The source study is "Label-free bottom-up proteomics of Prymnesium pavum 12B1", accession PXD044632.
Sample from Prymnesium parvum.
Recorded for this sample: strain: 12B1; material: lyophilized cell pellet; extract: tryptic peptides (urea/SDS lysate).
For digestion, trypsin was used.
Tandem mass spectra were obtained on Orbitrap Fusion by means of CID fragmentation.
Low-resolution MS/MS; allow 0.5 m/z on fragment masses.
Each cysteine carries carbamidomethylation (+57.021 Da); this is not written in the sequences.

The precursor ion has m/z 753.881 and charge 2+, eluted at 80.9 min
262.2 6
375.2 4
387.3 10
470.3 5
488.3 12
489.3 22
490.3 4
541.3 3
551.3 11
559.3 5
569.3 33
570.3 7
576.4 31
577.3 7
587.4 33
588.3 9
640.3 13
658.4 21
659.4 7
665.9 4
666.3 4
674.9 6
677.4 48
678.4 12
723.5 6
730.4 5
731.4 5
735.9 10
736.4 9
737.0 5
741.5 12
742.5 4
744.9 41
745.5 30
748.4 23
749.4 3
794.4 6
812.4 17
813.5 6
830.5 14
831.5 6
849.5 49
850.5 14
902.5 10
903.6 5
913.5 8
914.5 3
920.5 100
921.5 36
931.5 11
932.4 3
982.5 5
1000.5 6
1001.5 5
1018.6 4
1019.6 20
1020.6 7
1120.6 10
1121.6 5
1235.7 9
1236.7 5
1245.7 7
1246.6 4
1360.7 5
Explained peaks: y2 at 262.2, y3 at 375.2, b4 at 387.3, b5-H2O at 470.3, b5 at 488.3, y4 at 489.3, y4 M+1 at 490.3, b6-H2O at 569.3, y5 at 576.4, y5 M+1 at 577.3, b6 at 587.4, b6 M+1 at 588.3, b7-H2O at 640.3, b7 at 658.4, y13++ at 674.9, y6 at 677.4, y6 M+1 at 678.4, y7-H2O at 730.4, b8-H2O at 741.5, b8-H2O M+1 at 742.5, prec-H2O++ at 744.9, y7 at 748.4, y7 M+1 at 749.4, b9-H2O at 812.4, b9 at 830.5, y8 at 849.5, y8 M+1 at 850.5, y9-H2O at 902.5, b10-H2O at 913.5, b10-H2O M+1 at 914.5, y9 at 920.5, y9 M+1 at 921.5, b10 at 931.5, b10 M+1 at 932.4, b11-H2O at 1000.5, b11 at 1018.6, y10 at 1019.6, y10 M+1 at 1020.6, y11 at 1120.6, y11 M+1 at 1121.6, y12 at 1235.7, y12 M+1 at 1236.7, b13 at 1245.7, b13 M+1 at 1246.6, b14 at 1360.7
Best hit: SALDTVATATSNLDK
How sure: 0.99
Chemical formula: C62H107N17O26; Theoretical neutral mass: 1505.7573 Da; Bonds covered: 13 of 14; From protein: Uncharacterized protein (AB1Y20_020647, A0AB34JY14); Precursor neutral mass: 1505.747 Da; Residues the ladder does not order: S1-A2